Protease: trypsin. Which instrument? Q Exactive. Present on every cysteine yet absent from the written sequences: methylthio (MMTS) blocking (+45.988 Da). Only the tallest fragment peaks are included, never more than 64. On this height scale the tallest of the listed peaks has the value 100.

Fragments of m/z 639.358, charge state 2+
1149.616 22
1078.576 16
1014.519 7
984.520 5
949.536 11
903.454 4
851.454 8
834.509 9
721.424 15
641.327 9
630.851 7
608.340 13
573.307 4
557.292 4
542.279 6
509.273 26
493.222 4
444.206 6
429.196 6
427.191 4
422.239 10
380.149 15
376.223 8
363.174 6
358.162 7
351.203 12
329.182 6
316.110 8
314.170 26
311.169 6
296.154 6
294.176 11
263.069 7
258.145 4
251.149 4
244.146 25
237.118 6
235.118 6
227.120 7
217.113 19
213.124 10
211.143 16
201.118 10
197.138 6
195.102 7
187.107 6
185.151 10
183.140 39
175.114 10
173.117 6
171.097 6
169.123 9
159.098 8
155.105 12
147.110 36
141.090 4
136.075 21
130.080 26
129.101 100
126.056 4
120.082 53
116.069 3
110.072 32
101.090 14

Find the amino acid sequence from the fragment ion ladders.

Neutral precursor mass: 1276.701 Da, from m/z 639.358 at charge 2+.

y ions: C-terminus first, starting mass water plus a proton (19.018):
y? 351.203: +332.185 = a stretch that the mass alone does not identify
y? 422.239: +71.036 = A
y? 509.273: +87.034 = S
y? 608.340: +99.067 = V
y? 721.424: +113.084 = L/I
y? 834.509: +113.085 = L/I
y? 949.536: +115.027 = D
y? 1078.576: +129.040 = E
y? 1149.616: +71.040 = A
Spacing between the final y ion and MH+: 128.09 = K

Reading the b ions from the N-terminus, with a proton (1.007) as the start:
b? 329.182: +328.175 = a stretch that the mass alone does not identify
b? 444.206: +115.024 = D
b? 557.292: +113.086 = L/I

That gives KAEDLLVSA<332.185>; these steps do not settle the rest. L is written for L/I.

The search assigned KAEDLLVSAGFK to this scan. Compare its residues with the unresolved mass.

- GFK: calculated 332.185, observed 332.185
Whole peptide: calculated 1276.703 Da, measured 1276.701.

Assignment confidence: 0.99
Marked peaks: 120.082 F immonium; 129.101 y1-H2O; 258.145 VSA internal; 311.169 b3-H2O; 329.182 b3; 351.203 y3; 358.162 EDL internal; 376.223 b7-H2O(2+); 422.239 y4; 429.196 AEDL internal; 444.206 b4; 509.273 y5; 557.292 b5; 608.340 y6; 630.851 prec-NH3(2+); 721.424 y7; 834.509 y8; 949.536 y9; 1078.576 y10; 1149.616 y11